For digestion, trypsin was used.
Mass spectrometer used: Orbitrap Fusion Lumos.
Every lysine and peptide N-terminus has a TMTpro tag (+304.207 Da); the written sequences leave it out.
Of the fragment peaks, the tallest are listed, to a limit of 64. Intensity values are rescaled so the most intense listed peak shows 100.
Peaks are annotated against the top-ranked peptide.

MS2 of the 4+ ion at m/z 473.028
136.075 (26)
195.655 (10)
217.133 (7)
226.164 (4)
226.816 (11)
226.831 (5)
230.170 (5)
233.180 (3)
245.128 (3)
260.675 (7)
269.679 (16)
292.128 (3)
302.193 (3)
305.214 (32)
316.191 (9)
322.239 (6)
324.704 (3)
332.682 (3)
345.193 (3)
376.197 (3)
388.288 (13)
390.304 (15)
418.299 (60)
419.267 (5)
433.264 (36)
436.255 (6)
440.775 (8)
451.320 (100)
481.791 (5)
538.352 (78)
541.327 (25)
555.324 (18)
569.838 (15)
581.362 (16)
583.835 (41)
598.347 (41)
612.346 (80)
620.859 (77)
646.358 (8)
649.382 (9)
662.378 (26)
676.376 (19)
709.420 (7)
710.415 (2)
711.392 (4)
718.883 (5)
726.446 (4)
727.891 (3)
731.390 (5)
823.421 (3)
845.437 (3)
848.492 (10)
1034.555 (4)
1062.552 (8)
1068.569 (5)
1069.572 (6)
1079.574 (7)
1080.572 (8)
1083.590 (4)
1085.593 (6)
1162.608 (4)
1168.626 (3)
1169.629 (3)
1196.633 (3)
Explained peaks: 451.320 is y1, 226.164 is y1 2+, 538.352 is y2, 269.679 is y2 2+, 418.299 is b1, 581.362 is b2, 709.420 is b3, 433.264 is b4 2+, 481.791 is b5 2+, 555.324 is b6 2+, 583.835 is b7 2+, 612.346 is b8 2+, 676.376 is b9 2+, 260.675 is y2-H2O 2+, 649.382 is y3-NH3, 324.704 is y3-H2O 2+, 646.358 is y9-NH3 2+, 727.891 is y10-NH3 2+, 848.492 is b4-NH3, 390.304 is a1, 217.133 is int. PF-CO, 245.128 is int. PF, 292.128 is int. YQ, 136.075 is immonium Y, 305.214 is cleaved tag
Call: IYQRPFGGQSK (99%)
Molecular formula: C74[13C]14H139N19[15N]4O22; Calculated monoisotopic mass: 1888.0816 Da; Explained intensity: 63%; Bond coverage: 10 of 10; Measured neutral mass: 1888.083 Da; Order taken from the database: none